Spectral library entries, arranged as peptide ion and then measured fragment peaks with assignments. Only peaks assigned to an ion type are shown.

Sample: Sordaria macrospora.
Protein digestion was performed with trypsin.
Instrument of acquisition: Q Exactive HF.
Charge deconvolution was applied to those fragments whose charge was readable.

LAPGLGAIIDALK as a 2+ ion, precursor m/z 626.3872
127.09[4%] [internal PG-CO]
129.10[5%] [y1-H2O]
130.09[4%] [y1-NH3]
147.11[9%] [y1]
155.08[28%] [internal PG]
157.13[8%] [a2]
185.13[4%] [b2]
226.12[2%] [internal APG]
242.15[2%] [internal LGA]
260.20[3%] [y2]
268.17[14%] [internal PGL]
299.17[1%] [internal GLGA]
300.16[2%] [internal IDA]
311.21[2%] [a4]
325.19[4%] [internal PGLG]
331.23[7%] [y3]
339.20[2%] [b4]
396.22[7%] [internal PGLGA]
413.24[1%] [internal AIID]
446.26[7%] [y4]
481.31[2%] [a6]
509.31[5%] [b6]
559.35[9%] [y5]
569.84[2%] [y12^2]
672.43[9%] [y6]
743.47[8%] [y7]
800.49[36%] [y8]
913.57[12%] [y9]
921.54[2%] [b10]
970.59[31%] [y10]
1049.64[5%] [y11-H2O]
1067.65[100%] [y11]
Probability correct: 0.99

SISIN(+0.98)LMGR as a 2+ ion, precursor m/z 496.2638
86.10[50%] [L/I immonium]
158.09[1%] [y1-NH3]
173.13[100%] [a2]
175.12[12%] [y1]
183.11[2%] [b2-H2O]
201.12[40%] [b2]
229.12[2%] [internal IN(+0.98)]
232.14[1%] [y2]
270.14[7%] [b3-H2O]
288.16[6%] [b3]
383.23[2%] [b4-H2O]
476.27[1%] [y4]
574.27[2%] [y5-NH3]
591.29[31%] [y5]
704.37[7%] [y6]
791.41[69%] [y7]
Probability correct: 0.99

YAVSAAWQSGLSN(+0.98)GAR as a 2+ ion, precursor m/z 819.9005
136.08[34%] [Y immonium]
159.09[16%] [W immonium]
175.12[15%] [y1]
183.11[7%] [internal LS-H2O]
187.11[7%] [internal VS]
201.12[7%] [internal LS]
207.11[31%] [a2]
230.11[15%] [internal SAA]
235.11[70%] [b2]
240.13[10%] [internal AVS-H2O]
258.15[10%] [internal AVS]
303.18[78%] [y3]
329.18[11%] [internal AVSA]
334.18[12%] [b3]
418.21[17%] [y4]
492.24[8%] [b5]
505.24[24%] [y5]
563.28[11%] [b6]
675.34[28%] [y7]
762.37[70%] [y8]
872.42[10%] [y9-H2O]
873.41[25%] [y9-NH3]
890.44[60%] [y9]
1076.51[100%] [y10]
1147.55[84%] [y11]
1218.59[32%] [y12]
1305.62[68%] [y13]
1404.68[16%] [y14]
Probability correct: 0.99